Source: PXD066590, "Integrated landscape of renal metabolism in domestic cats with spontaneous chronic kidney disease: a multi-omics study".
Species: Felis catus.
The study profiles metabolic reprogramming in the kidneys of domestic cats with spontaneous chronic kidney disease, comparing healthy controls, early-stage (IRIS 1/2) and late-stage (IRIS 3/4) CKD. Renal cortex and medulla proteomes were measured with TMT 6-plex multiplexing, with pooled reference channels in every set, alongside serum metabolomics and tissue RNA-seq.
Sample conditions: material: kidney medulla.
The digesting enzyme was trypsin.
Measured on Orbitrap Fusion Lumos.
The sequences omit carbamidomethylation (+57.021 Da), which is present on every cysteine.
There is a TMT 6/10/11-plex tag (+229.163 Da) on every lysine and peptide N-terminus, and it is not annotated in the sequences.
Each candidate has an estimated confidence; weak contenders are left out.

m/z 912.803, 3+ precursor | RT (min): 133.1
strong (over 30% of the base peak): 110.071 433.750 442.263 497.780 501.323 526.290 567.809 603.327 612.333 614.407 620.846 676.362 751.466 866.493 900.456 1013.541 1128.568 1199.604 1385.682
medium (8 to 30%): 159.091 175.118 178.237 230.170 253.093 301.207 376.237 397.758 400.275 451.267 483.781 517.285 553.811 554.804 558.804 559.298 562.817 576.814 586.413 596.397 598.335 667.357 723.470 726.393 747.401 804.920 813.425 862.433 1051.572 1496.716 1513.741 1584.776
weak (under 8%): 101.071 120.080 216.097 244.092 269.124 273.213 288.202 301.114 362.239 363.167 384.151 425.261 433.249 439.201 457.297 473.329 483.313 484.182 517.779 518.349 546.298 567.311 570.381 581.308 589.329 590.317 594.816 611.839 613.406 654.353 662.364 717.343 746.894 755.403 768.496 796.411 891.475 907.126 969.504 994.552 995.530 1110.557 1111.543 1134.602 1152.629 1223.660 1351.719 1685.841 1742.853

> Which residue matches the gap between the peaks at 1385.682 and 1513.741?
For a gap of 128.059, the match is glutamine (Q), with residue mass 128.059.

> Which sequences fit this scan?
1. AVTLHDQGTAQWADLSSQFYLR | near certain

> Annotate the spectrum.
175.118 = y1; 288.202 = y2; 451.267 = y3; 598.335 = y4; 726.393 = y5; 813.425 = y6; 900.456 = y7; 1013.541 = y8; 1128.568 = y9; 1199.604 = y10; 1385.682 = y11; 1513.741 = y12; 1584.776 = y13; 1685.841 = y14; 1742.853 = y15; 301.207 = b1; 400.275 = b2; 501.323 = b3; 614.407 = b4; 751.466 = b5; 376.237 = b5++; 866.493 = b6; 433.750 = b6++; 994.552 = b7; 497.780 = b7++; 1051.572 = b8; 526.290 = b8++; 1152.629 = b9; 576.814 = b9++; 1223.660 = b10; 612.333 = b10++; 1351.719 = b11; 676.362 = b11++; 804.920 = b13++; 862.433 = b14++; 581.308 = y4-NH3; 995.530 = y8-H2O; 1110.557 = y9-H2O; 1111.543 = y9-NH3; 1496.716 = y12-NH3; 483.313 = b3-H2O; 596.397 = b4-H2O; 517.285 = b8-H2O++; 517.779 = b8-NH3++; 1134.602 = b9-H2O; 567.809 = b9-H2O++; 603.327 = b10-H2O++; 667.357 = b11-H2O++; 273.213 = a1; 473.329 = a3; 586.413 = a4; 723.470 = a5; 907.126 = precursor-NH3+++; 216.097 = int SQ; 244.092 = int DQ; 253.093 = int HD; 301.114 = int DQG; 363.167 = int SQF; 439.201 = int QFY; 101.071 = Q immonium; 110.071 = H immonium; 120.080 = F immonium; 159.091 = W immonium; 230.170 = tag ion

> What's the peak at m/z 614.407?
m/z 614.407 is labelled b4, which refers to the first 4 residues (AVTL), charge 1+.